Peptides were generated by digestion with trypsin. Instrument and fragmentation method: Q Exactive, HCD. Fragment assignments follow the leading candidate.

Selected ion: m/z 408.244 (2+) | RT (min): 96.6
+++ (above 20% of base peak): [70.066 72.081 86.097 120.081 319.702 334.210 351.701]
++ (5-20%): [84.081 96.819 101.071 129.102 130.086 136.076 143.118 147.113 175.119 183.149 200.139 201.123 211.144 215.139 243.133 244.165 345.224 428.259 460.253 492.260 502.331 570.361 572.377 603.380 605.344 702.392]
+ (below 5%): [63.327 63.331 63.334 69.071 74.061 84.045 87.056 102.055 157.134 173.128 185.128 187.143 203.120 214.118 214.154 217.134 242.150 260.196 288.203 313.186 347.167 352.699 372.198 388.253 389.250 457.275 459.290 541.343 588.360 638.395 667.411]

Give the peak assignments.
y1 = 175.12, y3 = 345.22, y4 = 492.26, y5 = 605.34, y6 = 702.39, y6^2+ = 351.70, b2 = 211.14, y4-64 = 428.26, y5-64 = 541.34, y6-64 = 638.40, y6-64^2+ = 319.70, a2 = 183.15, P immonium = 70.07, L/I immonium = 86.10

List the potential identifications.
IPLM(ox)IGR 98%

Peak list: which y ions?
y1, y3, y4, y5 and y6.

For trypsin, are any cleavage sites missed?
None present.

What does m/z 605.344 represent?
mz=605.344; ion=y5; description=the last 5 residues (LMIGR), charge 1+